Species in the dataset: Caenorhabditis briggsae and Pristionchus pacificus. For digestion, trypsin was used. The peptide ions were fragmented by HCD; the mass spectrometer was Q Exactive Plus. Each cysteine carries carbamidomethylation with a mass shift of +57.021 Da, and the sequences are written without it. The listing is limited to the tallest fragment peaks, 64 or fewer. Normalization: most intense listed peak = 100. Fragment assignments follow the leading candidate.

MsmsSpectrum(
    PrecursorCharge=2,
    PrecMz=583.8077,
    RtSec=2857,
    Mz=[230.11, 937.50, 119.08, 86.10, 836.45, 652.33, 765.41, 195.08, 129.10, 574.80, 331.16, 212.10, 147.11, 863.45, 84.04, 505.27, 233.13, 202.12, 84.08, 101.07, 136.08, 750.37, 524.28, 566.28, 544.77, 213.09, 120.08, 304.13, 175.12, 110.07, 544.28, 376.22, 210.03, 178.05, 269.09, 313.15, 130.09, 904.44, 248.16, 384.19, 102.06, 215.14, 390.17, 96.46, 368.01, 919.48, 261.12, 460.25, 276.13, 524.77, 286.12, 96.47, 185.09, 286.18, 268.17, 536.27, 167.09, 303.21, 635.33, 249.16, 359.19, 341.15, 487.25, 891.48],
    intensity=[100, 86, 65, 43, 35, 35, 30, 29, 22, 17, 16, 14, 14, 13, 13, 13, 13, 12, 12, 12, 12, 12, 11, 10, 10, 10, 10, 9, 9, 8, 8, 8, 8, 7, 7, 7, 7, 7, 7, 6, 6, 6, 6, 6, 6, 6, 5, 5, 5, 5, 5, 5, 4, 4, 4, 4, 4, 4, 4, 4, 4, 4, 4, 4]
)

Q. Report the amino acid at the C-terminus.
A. K, lysine.

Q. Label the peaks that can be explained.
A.
y1+	147.11
y2+	248.16
y3+	376.22
y4+	505.27
y5+	652.33
y6+	765.41
y7+	836.45
y8+	937.50
b2+	230.11
b3+	331.16
y1-H2O+	129.10
y1-NH3+	130.09
y3-NH3+	359.19
y4-H2O+	487.25
y8-H2O+	919.48
y8-H2O++	460.25
y9-H2O++	524.28
y9-NH3++	524.77
b2-H2O+	212.10
b2-NH3+	213.09
b3-H2O+	313.15
b4-H2O+	384.19
a2+	202.12
parent-H2O++	574.80
int(TAL-H2O)	268.17
int(TAL)	286.18
imm E-H2O	84.04
imm K-NH3	84.08
imm L/I	86.10
imm Q	101.07
imm E	102.06
imm F	120.08

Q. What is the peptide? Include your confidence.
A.
  TQTALFEQTK	very strong

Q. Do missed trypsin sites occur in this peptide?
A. No missed cleavages.